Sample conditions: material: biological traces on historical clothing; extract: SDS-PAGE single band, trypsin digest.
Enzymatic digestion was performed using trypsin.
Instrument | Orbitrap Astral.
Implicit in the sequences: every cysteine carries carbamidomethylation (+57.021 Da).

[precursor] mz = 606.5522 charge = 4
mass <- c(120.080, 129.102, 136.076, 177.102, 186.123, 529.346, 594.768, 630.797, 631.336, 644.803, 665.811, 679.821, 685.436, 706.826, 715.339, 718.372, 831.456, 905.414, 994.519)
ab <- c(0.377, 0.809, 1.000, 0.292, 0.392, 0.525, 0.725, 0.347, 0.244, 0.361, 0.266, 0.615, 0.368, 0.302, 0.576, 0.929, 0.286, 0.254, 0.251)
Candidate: KGDKGM[+15.9949]NASPEGVAAYLSENAGKL
P(correct): 90%
Next best: none found
Precursor mass error: -0.1 ppm | Matched intensity: 62% | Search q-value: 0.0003 | Stretches of unproven order: K1-G2, D3-S9, P10-G12, V13-A14, E19-L24
Identified fragments: immonium Y (136.08), b2 (186.12), b12^2 (594.77), y6 (631.34), b14^2 (679.82), b15-NH3^2 (706.83), b15^2 (715.34), y7 (718.37), y8 (831.46), b9 (905.41), y9 (994.52)